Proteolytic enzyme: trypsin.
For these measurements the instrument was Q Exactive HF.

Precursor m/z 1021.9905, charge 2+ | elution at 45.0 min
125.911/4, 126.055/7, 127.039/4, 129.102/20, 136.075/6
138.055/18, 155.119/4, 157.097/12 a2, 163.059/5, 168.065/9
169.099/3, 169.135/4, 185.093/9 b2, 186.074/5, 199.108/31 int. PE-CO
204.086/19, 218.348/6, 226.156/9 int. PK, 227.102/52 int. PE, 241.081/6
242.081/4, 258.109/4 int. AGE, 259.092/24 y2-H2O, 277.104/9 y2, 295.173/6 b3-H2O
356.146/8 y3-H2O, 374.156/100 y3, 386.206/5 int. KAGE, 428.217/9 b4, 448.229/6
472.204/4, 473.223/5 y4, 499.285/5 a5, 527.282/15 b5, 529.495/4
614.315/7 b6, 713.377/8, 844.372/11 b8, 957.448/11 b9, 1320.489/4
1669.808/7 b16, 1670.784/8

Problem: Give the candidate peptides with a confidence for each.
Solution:
1. SPKDVSDDIKAGEIDVPEE | almost certain

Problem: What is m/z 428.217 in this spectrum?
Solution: The peak at m/z 428.217 comes from b4, that is, the first 4 residues (SPKD), charge 1+.

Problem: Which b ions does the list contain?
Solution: b2, b4, b5, b6, b8, b9 and b16.